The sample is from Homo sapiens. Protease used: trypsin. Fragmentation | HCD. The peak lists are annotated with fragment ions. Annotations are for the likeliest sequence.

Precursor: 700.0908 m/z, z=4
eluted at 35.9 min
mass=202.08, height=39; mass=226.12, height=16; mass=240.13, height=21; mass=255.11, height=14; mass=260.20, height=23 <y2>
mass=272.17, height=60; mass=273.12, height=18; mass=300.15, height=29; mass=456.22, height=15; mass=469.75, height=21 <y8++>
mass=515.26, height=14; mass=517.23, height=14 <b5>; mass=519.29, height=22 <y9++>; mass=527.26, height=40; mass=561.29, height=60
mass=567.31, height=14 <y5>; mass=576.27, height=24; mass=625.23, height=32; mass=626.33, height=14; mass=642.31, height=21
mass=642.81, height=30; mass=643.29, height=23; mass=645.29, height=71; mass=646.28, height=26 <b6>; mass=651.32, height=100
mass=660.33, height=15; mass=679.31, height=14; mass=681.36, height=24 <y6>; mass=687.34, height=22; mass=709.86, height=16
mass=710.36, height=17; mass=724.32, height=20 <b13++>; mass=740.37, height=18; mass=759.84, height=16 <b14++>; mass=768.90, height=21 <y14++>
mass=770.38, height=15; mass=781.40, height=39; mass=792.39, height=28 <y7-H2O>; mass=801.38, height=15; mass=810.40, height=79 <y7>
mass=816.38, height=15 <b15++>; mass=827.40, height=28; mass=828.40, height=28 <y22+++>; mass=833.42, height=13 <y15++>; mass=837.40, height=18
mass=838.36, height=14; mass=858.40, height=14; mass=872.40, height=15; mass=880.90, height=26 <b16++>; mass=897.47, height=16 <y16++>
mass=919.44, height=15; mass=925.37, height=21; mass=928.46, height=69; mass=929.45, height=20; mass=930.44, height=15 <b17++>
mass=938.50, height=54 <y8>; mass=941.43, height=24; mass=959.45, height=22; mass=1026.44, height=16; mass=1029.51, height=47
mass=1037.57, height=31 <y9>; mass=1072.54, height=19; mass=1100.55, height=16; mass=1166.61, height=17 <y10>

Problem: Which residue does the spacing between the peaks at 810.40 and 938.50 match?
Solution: Delta = 128.10; match: lysine (K) (residue mass 128.09).

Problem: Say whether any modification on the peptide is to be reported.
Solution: No, there is none to report.

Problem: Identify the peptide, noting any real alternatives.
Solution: GEKSDEDKDKEGEALEVKENSGYLK
Probability: 99%

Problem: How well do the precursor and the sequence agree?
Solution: The error is +1.4 ppm, given a calculated m/z of 700.0898.

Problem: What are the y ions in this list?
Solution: y2, y5, y6, y7, y8, y9, y10, y14, y15, y16 and y22.

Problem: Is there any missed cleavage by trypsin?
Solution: Uncut after K3, K8, K10 and K18; total 4.